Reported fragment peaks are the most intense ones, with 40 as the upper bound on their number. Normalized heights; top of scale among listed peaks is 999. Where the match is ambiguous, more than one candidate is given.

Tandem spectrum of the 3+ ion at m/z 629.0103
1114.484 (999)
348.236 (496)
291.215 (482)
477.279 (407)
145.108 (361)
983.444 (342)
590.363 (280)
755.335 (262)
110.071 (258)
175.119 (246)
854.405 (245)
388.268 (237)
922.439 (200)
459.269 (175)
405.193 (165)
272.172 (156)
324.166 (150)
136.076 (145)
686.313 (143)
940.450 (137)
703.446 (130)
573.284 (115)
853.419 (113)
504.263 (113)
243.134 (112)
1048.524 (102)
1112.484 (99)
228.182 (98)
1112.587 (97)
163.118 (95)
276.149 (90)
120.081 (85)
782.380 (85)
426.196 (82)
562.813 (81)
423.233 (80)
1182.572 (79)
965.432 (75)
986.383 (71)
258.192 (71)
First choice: VSHVSTGGGASLELLEGK(+144.10) (confidence 99%)
Modifications: an iTRAQ 4-plex tag on K18
Calculated monoisotopic mass: 1884.0074 Da
Precursor error: +0.9 ppm
Cleavages seen: 10 of 17
Order not fixed by the main ion series: V1-H3, S5-G9, L12-E13
Labelled peaks:
291.215,y1
348.236,y2
477.279,y3
590.363,y4
703.446,y5
324.166,b3
423.233,b4
782.380,b9
853.419,b10
940.450,b11
1182.572,b13
459.269,y3-H2O
922.439,b11-H2O
110.071,Imm-H
145.108,tag ion

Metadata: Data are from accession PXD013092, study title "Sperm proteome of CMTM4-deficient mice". The sample comes from Mus musculus. Conditions of this sample: material: sperm; itraq mix: Cmtm4 knockout and wild type. Protein digestion was performed with trypsin. Analysis was carried out on Q Exactive.